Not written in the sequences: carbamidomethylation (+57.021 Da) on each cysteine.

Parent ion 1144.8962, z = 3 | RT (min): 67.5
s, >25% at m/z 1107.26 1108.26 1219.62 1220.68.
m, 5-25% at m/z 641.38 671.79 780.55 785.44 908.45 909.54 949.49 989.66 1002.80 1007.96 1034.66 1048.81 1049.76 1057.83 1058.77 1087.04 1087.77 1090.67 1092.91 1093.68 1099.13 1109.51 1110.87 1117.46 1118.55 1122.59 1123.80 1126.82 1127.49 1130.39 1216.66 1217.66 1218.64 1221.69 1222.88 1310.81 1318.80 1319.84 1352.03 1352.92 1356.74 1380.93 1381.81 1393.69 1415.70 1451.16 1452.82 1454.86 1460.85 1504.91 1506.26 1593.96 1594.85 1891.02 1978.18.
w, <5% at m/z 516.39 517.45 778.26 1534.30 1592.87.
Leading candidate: YAVCGRPVVQVTELWMSHVPQMSLEQCVK with an M+1 precursor (55%); else other (45%)
Ions assigned: 516.39: y(4)-H2O, 1048.81: b(18)-H2O(2+), 1057.83: b(18)(2+), 1092.91: y(18)-H2O(2+), 1107.26: b(19)(2+), 1122.59: y(9), 1219.62: y(10), 1220.68: y(10) iso1, 1318.80: y(11), 1319.84: y(11) iso1, 1460.85: y(25)-H2O(2+), 1504.91: b(26)-H2O(2+), 1593.96: b(27)(2+)

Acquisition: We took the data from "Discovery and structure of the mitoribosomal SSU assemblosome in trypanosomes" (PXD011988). The sample was obtained from Trypanosoma brucei brucei TREU927. Conditions of this sample: strain: TREU927; material: affinity-purified mitoribosomal small subunit assembly intermediate. The proteins had been digested by trypsin. MS/MS acquired on LTQ Orbitrap Elite. Low-resolution MS/MS; allow 0.5 m/z on fragment masses.